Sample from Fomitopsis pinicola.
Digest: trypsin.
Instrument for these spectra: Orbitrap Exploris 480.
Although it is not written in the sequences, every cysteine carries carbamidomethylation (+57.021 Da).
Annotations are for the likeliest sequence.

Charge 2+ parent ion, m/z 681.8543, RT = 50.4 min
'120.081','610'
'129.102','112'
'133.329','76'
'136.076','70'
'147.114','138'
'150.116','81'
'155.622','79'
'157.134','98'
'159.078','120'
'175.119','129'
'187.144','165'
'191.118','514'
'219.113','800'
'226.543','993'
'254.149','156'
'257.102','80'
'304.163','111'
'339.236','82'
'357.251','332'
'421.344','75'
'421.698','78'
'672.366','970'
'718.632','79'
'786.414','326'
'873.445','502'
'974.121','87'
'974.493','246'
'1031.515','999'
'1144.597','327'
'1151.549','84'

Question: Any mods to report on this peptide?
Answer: No reportable modification.

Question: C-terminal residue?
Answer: E (glutamate).

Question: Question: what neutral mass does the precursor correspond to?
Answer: 1361.694 Da [(m/z − 1.00728) × 2].

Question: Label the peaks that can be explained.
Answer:
y2	304.163
y6	672.366
y7	786.414
y8	873.445
y9	974.493
y10	1031.515
y11	1144.597
b2	219.113
a2	191.118
int GT	159.078
imm. F	120.081

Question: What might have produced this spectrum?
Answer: FALGTSNPSALRE - 99%

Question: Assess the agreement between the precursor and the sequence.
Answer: Theoretical m/z 681.8542; mass error +0.1 ppm.

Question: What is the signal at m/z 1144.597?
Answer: Peak at m/z 1144.597, assigned y11: the last 11 residues (LGTSNPSALRE), charge 1+.

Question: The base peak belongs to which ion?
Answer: You are looking at y10 at m/z 1031.515, which corresponds to the last 10 residues (GTSNPSALRE), charge 1+.

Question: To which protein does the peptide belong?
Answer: Valosin-containing protein (DAEQUDRAFT_710498, A0A165QCI0, Daedalea quercina), residues 465 to 477 (not unique: other genes encoding it, 1).